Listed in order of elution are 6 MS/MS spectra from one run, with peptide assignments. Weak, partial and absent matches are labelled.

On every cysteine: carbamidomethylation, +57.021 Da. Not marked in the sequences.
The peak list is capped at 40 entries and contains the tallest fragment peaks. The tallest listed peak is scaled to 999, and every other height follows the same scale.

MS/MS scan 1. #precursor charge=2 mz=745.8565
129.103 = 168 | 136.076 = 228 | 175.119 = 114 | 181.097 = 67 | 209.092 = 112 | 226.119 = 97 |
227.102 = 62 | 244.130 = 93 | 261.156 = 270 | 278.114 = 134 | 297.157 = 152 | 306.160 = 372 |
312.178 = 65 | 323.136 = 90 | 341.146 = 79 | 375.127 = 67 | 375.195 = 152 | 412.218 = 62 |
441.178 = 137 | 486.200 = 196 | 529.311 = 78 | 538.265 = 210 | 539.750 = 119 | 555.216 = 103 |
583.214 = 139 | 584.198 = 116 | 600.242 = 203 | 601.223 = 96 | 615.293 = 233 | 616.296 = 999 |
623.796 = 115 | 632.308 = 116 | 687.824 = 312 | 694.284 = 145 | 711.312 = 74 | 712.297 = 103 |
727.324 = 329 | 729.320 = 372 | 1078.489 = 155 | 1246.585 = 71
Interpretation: KGEEGSQHGPAPAQP as its M+1 isotope - 60%
Peak annotations:
* 244.130 = y2+
* 412.218 = y4+
* 1078.489 = b11+
* 539.750 = b11++
* 1246.585 = b13+
* 623.796 = b13++
* 687.824 = b14++
* 226.119 = y2-H2O+
* 227.102 = y2-NH3+
* 297.157 = b3-H2O+

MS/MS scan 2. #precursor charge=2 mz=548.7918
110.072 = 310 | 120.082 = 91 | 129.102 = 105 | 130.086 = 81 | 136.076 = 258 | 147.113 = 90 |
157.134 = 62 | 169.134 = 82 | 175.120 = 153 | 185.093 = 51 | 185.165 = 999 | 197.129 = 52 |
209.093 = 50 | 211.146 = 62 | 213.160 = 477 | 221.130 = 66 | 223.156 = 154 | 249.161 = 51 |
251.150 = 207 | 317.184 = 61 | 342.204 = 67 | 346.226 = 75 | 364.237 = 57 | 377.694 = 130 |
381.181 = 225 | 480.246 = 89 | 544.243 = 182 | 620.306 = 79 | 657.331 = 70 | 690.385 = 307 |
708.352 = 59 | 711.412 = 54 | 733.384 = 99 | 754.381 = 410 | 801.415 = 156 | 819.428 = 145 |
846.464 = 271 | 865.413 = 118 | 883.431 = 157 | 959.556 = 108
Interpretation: LVEPLYSM[Oxidation]K as its M+1 isotope - 99%
Modified residues: oxidation on M8
Formula: C50H82N10O15S
Monoisotopic mass: 1094.5682 Da
Cleavages seen: 6 of 8
Peak annotations:
* 147.113 = y1+
* 381.181 = y3+
* 544.243 = y4+
* 657.331 = y5+
* 754.381 = y6+
* 377.694 = y6++
* 883.431 = y7+
* 213.160 = b2+
* 342.204 = b3+
* 129.102 = y1-H2O+
* 130.086 = y1-NH3+
* 317.184 = y3-CH4SO+
* 480.246 = y4-CH4SO+
* 690.385 = y6-CH4SO+
* 819.428 = y7-CH4SO+
* 865.413 = y7-H2O+
* 185.165 = a2+
* 211.146 = internal-PL
* 136.076 = imm(Y)

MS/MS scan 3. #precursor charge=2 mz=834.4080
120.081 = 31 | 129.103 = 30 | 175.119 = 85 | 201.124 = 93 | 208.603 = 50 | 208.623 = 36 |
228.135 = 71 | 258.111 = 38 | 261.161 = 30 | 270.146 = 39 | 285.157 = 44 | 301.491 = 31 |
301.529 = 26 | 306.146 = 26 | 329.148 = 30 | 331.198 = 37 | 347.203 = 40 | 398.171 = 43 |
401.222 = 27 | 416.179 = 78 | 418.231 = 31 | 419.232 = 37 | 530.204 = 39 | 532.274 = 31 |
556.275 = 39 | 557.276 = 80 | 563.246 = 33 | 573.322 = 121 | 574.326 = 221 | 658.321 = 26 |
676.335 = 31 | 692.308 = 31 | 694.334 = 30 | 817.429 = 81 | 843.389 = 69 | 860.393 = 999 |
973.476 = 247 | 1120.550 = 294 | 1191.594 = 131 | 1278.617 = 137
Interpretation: LSSTSAFLPACNSPSK as its M+1 isotope - 99%
Modified residues: only the fixed ones
Formula: C71H115N19O25S
Monoisotopic mass: 1665.8032 Da
Cleavages seen: 10 of 15
Peak annotations:
* 331.198 = y3+
* 418.231 = y4+
* 532.274 = y5+
* 692.308 = y6+
* 860.393 = y8+
* 973.476 = y9+
* 1120.550 = y10+
* 1191.594 = y11+
* 1278.617 = y12+
* 201.124 = b2+
* 694.334 = b7+
* 129.103 = y1-H2O+
* 270.146 = b3-H2O+
* 676.335 = b7-H2O+
* 261.161 = internal-FL
* 306.146 = internal-SAF
* 419.232 = internal-SAFL
* 530.204 = internal-PACNS
* 120.081 = imm(F)

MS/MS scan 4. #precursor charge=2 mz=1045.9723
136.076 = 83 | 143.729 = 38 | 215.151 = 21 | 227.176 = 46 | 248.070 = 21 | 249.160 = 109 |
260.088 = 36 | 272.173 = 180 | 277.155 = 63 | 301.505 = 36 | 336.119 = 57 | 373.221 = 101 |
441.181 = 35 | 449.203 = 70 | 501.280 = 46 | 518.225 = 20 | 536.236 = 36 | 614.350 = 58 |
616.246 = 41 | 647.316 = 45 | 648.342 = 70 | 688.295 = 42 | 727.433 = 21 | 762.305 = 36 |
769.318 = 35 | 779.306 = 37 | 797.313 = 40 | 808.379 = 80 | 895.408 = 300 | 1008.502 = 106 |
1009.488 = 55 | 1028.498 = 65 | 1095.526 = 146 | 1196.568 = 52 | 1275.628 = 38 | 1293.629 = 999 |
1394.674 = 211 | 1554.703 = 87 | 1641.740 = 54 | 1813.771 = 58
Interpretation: LYGDSCTPTSLSCFQTPR as its M+1 isotope - 99%
Modified residues: only the fixed ones
Formula: C88H136N24O31S2
Monoisotopic mass: 2088.9245 Da
Cleavages seen: 14 of 17
Peak annotations:
* 272.173 = y2+
* 373.221 = y3+
* 501.280 = y4+
* 648.342 = y5+
* 808.379 = y6+
* 895.408 = y7+
* 1008.502 = y8+
* 1095.526 = y9+
* 1196.568 = y10+
* 1293.629 = y11+
* 647.316 = y11++
* 1394.674 = y12+
* 1554.703 = y13+
* 1641.740 = y14+
* 1813.771 = y16+
* 277.155 = b2+
* 449.203 = b4+
* 536.236 = b5+
* 797.313 = b7+
* 1275.628 = y11-H2O+
* 518.225 = b5-H2O+
* 779.306 = b7-H2O+
* 249.160 = a2+
* 769.318 = a7+
* 248.070 = internal-SC
* 260.088 = internal-GDS
* 336.119 = internal-YGD
* 136.076 = imm(Y)

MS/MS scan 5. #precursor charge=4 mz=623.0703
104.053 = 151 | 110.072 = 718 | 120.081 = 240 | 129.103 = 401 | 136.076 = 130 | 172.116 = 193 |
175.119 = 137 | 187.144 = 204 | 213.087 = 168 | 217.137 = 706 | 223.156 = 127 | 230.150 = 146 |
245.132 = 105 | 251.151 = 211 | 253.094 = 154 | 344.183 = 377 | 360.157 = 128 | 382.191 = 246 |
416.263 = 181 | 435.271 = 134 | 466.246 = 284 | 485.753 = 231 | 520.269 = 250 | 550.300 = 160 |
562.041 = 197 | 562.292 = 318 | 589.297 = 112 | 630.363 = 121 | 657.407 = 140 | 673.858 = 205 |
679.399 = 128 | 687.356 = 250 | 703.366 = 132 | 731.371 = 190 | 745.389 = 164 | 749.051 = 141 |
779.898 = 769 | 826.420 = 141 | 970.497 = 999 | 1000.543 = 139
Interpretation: MIHLLAHDPDFTKPQDVDQLR - 99%
Modified residues: none
Formula: C110H173N31O33S
Monoisotopic mass: 2488.2533 Da
Cleavages seen: 11 of 20
Peak annotations:
* 175.119 = y1+
* 416.263 = y3+
* 630.363 = y5+
* 745.389 = y6+
* 970.497 = y8+
* 485.753 = y8++
* 673.858 = y11++
* 731.371 = y12++
* 779.898 = y13++
* 520.269 = y13+++
* 703.366 = y18+++
* 749.051 = y19+++
* 562.041 = y19++++
* 245.132 = b2+
* 382.191 = b3+
* 679.399 = b6+
* 466.246 = b8++
* 217.137 = a2+
* 213.087 = internal-DP
* 223.156 = internal-IH-CO
* 230.150 = internal-TK
* 251.151 = internal-IH
* 253.094 = internal-HD
* 360.157 = internal-PDF
* 435.271 = internal-HLLA
* 589.297 = internal-PDFTK
* 104.053 = imm(M)
* 110.072 = imm(H)
* 120.081 = imm(F)
* 562.292 = y19++++ isotope

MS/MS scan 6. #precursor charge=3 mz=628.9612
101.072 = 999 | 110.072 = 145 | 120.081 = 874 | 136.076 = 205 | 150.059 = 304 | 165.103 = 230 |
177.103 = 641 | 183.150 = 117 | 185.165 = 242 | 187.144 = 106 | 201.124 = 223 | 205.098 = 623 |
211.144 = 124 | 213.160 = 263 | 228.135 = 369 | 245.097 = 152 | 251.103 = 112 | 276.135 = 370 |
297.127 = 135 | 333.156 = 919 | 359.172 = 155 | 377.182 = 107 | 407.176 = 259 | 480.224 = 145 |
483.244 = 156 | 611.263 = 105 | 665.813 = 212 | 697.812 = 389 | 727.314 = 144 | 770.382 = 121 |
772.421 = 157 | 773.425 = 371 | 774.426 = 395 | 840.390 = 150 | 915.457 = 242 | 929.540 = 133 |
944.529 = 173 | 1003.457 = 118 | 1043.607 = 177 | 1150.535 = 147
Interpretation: FQTIPM[Oxidation]FYIEDHNGR as its M+1 isotope - 99%
Modified residues: oxidation on M6
Formula: C85H122N22O25S
Monoisotopic mass: 1882.8672 Da
Cleavages seen: 8 of 14
Peak annotations:
* 483.244 = y4+
* 727.314 = y6+
* 840.390 = y7+
* 1003.457 = y8+
* 1150.535 = y9+
* 697.812 = y11++
* 276.135 = b2+
* 377.182 = b3+
* 665.813 = y11-CH4SO++
* 359.172 = b3-H2O+
* 101.072 = imm(Q)
* 110.072 = imm(H)
* 120.081 = imm(F)
* 136.076 = imm(Y)

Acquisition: Sample conditions: organism: Gallus gallus; fraction: high-pH fraction 7. The enzyme used for digestion was trypsin. Note that the data were acquired on Q Exactive with HCD fragmentation.